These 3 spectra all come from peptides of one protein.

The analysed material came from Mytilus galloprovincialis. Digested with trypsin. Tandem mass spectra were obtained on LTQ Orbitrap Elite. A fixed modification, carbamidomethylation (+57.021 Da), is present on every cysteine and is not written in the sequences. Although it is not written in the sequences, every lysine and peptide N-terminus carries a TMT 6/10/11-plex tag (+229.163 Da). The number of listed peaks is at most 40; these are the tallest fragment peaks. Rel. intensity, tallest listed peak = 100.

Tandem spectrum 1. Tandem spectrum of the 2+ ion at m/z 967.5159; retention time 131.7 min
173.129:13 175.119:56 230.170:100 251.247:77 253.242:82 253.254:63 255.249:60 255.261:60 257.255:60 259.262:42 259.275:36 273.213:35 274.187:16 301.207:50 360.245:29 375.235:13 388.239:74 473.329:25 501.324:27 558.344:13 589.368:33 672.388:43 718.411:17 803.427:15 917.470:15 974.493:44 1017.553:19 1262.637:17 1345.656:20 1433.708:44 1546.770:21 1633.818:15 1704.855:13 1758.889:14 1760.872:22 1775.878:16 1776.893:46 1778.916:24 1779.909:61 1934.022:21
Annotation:
175.119	y1 +R
274.187	y2 +V
375.235	y3 +T
589.368	y5 +IT
718.411	y6 +E
1017.553	y9 +GIE
1262.637	y11 +MN
1433.708	y13 +GN
1633.818	y15 +SI
301.207	b1 +A
388.239	b2 +S
501.324	b3 +I
558.344	b4 +G
672.388	b5 +N
803.427	b6 +M
917.470	b7 +N
974.493	b8 +G
1345.656	b11 +IEE
273.213	a1
360.245	a2
473.329	a3
1934.022	p
230.170	tag ion
Suggested sequence: ASIGNMNGIEEITTVR, 0.99

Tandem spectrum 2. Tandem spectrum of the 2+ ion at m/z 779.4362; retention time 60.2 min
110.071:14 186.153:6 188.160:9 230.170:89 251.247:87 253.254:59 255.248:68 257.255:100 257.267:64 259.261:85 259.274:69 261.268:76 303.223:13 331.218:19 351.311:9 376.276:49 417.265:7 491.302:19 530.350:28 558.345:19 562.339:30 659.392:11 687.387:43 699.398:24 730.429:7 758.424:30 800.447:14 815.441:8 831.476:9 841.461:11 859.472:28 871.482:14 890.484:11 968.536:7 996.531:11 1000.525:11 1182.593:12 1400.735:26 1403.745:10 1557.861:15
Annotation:
376.276	y1 +K
491.302	y2 +D
562.339	y3 +A
699.398	y4 +H
800.447	y5 +T
871.482	y6 +A
1000.525	y7 +E
331.218	b1 +T
558.345	b3 +NI
687.387	b4 +E
758.424	b5 +A
859.472	b6 +T
996.531	b7 +H
1182.593	b9 +AD
841.461	b6-H2O
303.223	a1
417.265	a2
530.350	a3
659.392	a4
730.429	a5
831.476	a6
968.536	a7
1557.861	p
110.071	immonium H
230.170	tag ion
Suggested sequence: TNIEATHADK, 0.99

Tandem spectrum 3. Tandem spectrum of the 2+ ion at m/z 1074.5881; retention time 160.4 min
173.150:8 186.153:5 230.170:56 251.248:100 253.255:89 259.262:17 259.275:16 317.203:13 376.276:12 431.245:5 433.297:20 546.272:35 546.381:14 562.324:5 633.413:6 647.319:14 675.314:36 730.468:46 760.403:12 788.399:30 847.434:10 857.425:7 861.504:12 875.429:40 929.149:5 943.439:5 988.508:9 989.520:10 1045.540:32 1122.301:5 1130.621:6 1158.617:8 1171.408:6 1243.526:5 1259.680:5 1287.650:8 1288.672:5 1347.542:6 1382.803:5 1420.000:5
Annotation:
376.276	y1 +K
433.297	y2 +G
546.381	y3 +L
633.413	y4 +S
730.468	y5 +P
861.504	y6 +M
317.203	b1 +S
431.245	b3 +GG
546.272	b4 +D
675.314	b5 +E
788.399	b6 +L
875.429	b7 +S
988.508	b8 +L
1045.540	b9 +G
1158.617	b10 +L
1287.650	b11 +E
857.425	b7-H2O
647.319	a5
760.403	a6
847.434	a7
1130.621	a10
230.170	tag ion
989.520	b8 13C
Suggested sequence: SGGDELSLGLEMPSLGK, 0.99

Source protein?
VWFD domain-containing protein (MGAL_10B092382A, A0A8B6HNF8).